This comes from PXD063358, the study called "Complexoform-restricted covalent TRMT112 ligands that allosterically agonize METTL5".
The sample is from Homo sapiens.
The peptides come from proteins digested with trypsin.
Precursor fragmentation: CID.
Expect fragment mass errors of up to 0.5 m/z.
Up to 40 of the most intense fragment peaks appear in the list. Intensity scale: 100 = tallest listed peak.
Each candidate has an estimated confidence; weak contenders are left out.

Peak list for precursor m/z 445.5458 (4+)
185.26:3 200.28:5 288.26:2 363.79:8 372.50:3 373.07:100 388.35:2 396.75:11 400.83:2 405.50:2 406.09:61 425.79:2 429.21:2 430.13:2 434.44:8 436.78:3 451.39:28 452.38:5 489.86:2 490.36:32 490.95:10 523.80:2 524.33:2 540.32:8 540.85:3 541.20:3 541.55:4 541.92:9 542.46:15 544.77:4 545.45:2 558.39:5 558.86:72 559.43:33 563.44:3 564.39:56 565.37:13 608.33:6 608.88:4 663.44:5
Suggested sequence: [TMTpro]-K[TMTpro]LEHVIK[TMTpro] [confident, 99%]
Modifications: a TMTpro tag on the N-terminus, a TMTpro tag on K1 and a TMTpro tag on K7; Elemental formula: C64[13C]21H146N14[15N]6O19; Precursor error: -3.3 ppm; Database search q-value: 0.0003
Annotation:
* 373.07 = b_4(3+)
* 400.83 = y_4(2+)
* 406.09 = b_5(3+)
* 451.39 = y_1
* 452.38 = y_1+i
* 490.36 = b_3(2+)
* 558.86 = b_4(2+)
* 564.39 = y_2
* 565.37 = y_2+i
* 663.44 = y_3